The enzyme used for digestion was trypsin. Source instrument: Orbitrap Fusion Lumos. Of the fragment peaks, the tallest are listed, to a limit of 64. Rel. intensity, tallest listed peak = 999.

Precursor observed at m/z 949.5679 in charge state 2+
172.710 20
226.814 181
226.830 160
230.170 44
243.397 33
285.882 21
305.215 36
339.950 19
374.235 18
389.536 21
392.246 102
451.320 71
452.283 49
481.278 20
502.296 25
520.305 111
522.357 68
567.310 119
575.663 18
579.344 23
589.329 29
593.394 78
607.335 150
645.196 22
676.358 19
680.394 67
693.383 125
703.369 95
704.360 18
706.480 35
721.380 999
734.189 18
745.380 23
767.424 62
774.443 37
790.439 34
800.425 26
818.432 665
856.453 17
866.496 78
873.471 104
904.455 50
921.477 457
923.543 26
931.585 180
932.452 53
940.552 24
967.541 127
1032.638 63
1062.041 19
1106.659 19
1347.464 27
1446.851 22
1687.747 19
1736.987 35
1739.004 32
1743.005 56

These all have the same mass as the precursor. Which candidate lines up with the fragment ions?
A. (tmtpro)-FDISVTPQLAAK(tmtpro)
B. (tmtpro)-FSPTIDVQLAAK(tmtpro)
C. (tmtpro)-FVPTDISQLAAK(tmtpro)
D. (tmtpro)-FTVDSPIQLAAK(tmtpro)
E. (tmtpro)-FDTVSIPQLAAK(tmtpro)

A: (tmtpro)-FDISVTPQLAAK(tmtpro).

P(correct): 0.99
Labelled peaks: 931.585 y6; 967.541 b6; 567.310 b2; 593.394 y3; 866.496 b5; 451.320 y1; 522.357 y2; 680.394 b3; 1032.638 y7; 767.424 b4; 452.283 b1; 305.215 whole tag; 706.480 y4; 1446.851 y11; 481.278 internal-PQLAA